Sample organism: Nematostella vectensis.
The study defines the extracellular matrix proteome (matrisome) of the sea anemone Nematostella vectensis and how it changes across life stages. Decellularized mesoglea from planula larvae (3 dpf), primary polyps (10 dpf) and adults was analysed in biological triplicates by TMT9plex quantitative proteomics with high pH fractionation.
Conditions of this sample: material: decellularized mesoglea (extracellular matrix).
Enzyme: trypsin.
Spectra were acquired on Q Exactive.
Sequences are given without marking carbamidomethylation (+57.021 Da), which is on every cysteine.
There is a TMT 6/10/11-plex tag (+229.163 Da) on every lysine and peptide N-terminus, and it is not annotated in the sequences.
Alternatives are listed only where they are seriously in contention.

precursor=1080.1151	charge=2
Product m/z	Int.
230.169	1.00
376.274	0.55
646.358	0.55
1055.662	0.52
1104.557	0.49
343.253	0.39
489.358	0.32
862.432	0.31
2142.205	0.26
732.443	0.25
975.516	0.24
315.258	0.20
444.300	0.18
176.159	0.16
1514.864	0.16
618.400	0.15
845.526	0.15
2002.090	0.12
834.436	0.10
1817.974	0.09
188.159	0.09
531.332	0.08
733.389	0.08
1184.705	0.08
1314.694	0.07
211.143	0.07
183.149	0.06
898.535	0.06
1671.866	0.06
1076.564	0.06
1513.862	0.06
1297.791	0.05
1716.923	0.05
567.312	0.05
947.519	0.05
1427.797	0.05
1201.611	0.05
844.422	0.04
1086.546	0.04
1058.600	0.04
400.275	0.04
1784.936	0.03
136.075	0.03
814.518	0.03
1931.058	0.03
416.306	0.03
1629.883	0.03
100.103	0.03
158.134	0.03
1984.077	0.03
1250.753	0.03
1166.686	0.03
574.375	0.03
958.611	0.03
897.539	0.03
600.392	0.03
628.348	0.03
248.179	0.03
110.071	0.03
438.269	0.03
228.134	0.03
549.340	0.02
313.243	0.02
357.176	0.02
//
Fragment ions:
183.149: internal PL-CO
211.143: internal PL
228.134: internal LN
230.169: whole tag
315.258: a(1)
343.253: b(1)
357.176: internal LNE
376.274: y(1)
416.306: a(2)
438.269: internal PLLN
444.300: b(2)
489.358: y(2)
531.332: b(3)
567.312: internal PLLNE
600.392: y(3)-H2O
618.400: y(3)
628.348: b(4)-H2O
646.358: b(4)
732.443: y(4)
733.389: b(5)
834.436: a(6)
844.422: b(6)-H2O
845.526: y(5)
862.432: b(6)
947.519: a(7)
958.611: y(6)
975.516: b(7)
1055.662: y(7)
1076.564: a(8)
1086.546: b(8)-H2O
1104.557: b(8)
1166.686: y(8)-H2O
1184.705: y(8)
1201.611: b(9)
1297.791: y(9)
1314.694: b(10)
1513.862: y(11)
Sequence: LTSDSELEPLLNELK
ID confidence: 0.99
Also possible: none
Monoisotopic mass: 2158.2139 Da
Backbone bonds with an ion: 14 of 14
Protein match: Dynein axonemal heavy chain 7 (NEMVEDRAFT_v1g246369, A7SNG1)
Measured neutral mass: 2158.216 Da
Residues the ladder does not order: none